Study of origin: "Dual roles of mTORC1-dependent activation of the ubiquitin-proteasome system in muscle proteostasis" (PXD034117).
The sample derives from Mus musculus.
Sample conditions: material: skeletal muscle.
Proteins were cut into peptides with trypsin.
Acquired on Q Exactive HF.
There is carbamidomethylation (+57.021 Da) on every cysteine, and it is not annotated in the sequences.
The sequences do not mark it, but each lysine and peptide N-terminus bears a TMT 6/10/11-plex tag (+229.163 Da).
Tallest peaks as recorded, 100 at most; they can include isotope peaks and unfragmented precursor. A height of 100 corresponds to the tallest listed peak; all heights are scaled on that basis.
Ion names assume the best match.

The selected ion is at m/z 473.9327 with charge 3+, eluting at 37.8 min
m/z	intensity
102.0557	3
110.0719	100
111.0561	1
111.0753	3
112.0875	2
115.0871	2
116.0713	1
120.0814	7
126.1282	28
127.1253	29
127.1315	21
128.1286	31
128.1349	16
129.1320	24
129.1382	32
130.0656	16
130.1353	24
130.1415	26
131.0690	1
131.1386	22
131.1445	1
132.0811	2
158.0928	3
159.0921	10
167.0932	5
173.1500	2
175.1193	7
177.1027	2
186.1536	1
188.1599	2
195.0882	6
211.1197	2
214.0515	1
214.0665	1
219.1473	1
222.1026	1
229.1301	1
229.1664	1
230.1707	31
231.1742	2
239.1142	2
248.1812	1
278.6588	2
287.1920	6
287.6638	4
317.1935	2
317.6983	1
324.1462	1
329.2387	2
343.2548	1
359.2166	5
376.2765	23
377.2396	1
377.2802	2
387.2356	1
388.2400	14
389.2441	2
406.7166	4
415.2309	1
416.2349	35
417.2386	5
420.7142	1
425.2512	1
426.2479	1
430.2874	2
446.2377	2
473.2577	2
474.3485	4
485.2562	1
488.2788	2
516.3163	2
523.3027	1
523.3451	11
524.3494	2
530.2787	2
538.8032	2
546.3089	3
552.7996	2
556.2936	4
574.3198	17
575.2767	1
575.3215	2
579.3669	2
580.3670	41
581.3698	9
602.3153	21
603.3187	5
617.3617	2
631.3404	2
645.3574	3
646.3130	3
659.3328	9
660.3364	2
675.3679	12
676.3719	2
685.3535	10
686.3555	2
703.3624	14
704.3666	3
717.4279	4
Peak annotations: 376.2765 = y1 +K | 523.3451 = y2 +F | 580.3670 = y3 +G | 717.4279 = y4 +H | 359.2166 = y4(2+) | 287.1920 = b1 +G | 416.2349 = b2 +E | 602.3153 = b3 +W | 703.3624 = b4 +T | 420.7142 = b5(2+) +H | 685.3535 = b4-H2O | 388.2400 = a2 | 574.3198 = a3 | 675.3679 = a4 | 167.0932 = internal-HG-CO | 195.0882 = internal-HG | 211.1197 = internal-TH-CO | 239.1142 = internal-TH | 102.0557 = imm E | 110.0719 = imm H | 120.0814 = imm F | 159.0921 = imm W | 230.1707 = cleaved tag | 126.1282 = reporter | 127.1253 = reporter | 127.1315 = reporter | 128.1286 = reporter | 128.1349 = reporter | 129.1320 = reporter | 129.1382 = reporter | 130.1353 = reporter | 130.1415 = reporter | 131.1386 = reporter | 131.1445 = reporter | 111.0753 = imm H 13C | 231.1742 = cleaved tag 13C | 377.2802 = y1 13C | 389.2441 = a2 13C | 417.2386 = b2 13C | 524.3494 = y2 13C | 575.3215 = a3 13C | 581.3698 = y3 13C | 603.3187 = b3 13C | 676.3719 = a4 13C | 686.3555 = b4-H2O 13C | 704.3666 = b4 13C
Interpretation: GEWTHGFK
Confidence: 0.99
PTMs: only the fixed ones; Molecular formula: C61[13C]8H100N14[15N]2O16; Calculated monoisotopic mass: 1418.7712 Da; Error: +3.5 ppm; Share of listed intensity explained: 85%; Cleavages seen: 7 of 7; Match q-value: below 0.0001; Precursor neutral mass: 1418.776 Da; Residues whose order the peaks leave open: none
Likely also present: FRELAEEAAR, 3+, precursor 474.26. Ions: 175.1193 = y1 | 317.1935 = y3 | 446.2377 = y4 | 575.2767 = y5 | 646.3130 = y6